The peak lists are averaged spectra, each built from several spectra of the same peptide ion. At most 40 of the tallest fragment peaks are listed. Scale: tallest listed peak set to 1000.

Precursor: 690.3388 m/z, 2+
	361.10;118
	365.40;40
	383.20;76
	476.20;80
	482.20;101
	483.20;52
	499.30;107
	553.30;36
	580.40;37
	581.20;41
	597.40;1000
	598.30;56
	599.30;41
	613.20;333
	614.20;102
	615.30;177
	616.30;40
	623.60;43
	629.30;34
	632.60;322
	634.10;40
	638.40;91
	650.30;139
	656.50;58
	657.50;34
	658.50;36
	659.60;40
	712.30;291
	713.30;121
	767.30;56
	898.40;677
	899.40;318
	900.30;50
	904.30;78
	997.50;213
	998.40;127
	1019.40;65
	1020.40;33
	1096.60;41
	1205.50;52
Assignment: DAPVVWVHDGER
Posterior probability: 99%
PTMs: none
Monoisotopic mass: 1378.6630 Da
From protein: Molybdenum cofactor guanylyltransferase (mobA, P32173)
Species: Escherichia coli
Peaks accounted for:
y3	361.10
b4	383.20
y4	476.20
b5	482.20
y8^2+	499.30
y10^2+	597.40
y5	613.20
y5 isotope	614.20
y11^2+	632.60
b6-18	650.30
y6	712.30
y6 isotope	713.30
b7	767.30
y7	898.40
y7 isotope	899.40
b8	904.30
y8	997.50
y8 isotope	998.40
b9	1019.40
b9 isotope	1020.40
y9	1096.60
b11	1205.50

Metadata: The analysed material came from Escherichia coli. Fragmented using CID. Fragment m/z values are accurate only to about 0.5.